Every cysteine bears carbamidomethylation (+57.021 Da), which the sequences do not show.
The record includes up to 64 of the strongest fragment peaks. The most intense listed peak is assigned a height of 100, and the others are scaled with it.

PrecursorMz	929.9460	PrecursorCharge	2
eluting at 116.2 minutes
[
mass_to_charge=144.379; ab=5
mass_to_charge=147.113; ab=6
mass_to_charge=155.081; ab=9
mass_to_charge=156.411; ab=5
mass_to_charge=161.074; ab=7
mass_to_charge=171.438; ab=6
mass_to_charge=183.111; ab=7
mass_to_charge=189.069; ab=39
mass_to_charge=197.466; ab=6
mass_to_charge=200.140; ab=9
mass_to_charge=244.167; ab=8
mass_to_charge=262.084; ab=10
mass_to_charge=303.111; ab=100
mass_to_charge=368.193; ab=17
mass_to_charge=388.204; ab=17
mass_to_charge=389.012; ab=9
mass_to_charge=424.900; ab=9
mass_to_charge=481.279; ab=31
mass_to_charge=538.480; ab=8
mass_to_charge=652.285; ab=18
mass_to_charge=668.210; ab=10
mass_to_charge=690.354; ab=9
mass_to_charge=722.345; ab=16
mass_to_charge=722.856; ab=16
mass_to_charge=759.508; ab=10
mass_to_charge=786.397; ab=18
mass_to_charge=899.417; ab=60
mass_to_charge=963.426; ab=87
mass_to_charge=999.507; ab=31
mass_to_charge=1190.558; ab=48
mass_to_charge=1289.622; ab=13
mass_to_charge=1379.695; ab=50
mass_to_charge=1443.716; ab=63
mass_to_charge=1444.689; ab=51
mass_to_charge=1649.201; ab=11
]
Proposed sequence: GMNLPGVNLPVDCM[Oxidation]TPK
Posterior probability: 99%
PTMs: oxidation on M14 | Molecular formula: C78H131N21O25S3 | Share of listed intensity explained: 64% | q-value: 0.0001 | From protein: Pyruvate kinase (B9G79_08650, A0A1Z3N867) | Organism: Bdellovibrio bacteriovorus | Precursor neutral mass: 1857.877 Da
What each peak is: 147.113 y(1); 244.167 y(2); 652.285 y(5); 963.426 y(8); 1190.558 y(10); 1289.622 y(11); 1443.716 y(13); 722.345 y(13)^2; 189.069 b(2); 303.111 b(3); 1379.695 y(13)-CH4SO; 690.354 y(13)-CH4SO^2; 161.074 a(2); 155.081 int. PG; 368.193 int. PGVN; 481.279 int. PGVNL

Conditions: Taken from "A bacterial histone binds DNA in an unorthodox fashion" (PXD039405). Sample conditions: organism: Bdellovibrio bacteriovorus; material: cells; extract: whole cell extract; method: Q Exactive, HCD, 120 min gradient. enzyme=trypsin. These are HCD spectra.